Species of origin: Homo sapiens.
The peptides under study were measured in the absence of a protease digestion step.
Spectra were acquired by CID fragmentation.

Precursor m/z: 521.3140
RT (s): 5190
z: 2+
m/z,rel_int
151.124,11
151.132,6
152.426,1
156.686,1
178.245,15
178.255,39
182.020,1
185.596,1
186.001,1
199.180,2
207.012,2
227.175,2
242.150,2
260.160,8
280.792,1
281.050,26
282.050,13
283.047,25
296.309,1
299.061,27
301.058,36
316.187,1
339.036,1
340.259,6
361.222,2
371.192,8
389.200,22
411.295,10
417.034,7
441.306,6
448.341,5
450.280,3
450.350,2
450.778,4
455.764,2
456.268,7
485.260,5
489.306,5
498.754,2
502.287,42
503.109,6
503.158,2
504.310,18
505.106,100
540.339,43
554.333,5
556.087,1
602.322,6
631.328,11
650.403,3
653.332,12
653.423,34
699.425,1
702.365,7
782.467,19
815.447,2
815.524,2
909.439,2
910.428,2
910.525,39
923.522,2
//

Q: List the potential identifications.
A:
* ILLAELEQL, probability 0.99

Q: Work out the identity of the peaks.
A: 199.180 a2; 227.175 b2; 242.150 y2-H2O; 260.160 y2; 340.259 b3; 371.192 y3-H2O; 389.200 y3; 411.295 b4; 485.260 y4-NH3; 502.287 y4; 540.339 b5; 631.328 y5; 653.423 b6; 702.365 y6; 782.467 b7; 815.447 y7; 910.525 b8

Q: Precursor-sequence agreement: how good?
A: Against the calculated m/z of 521.3132, the error is +1.6 ppm.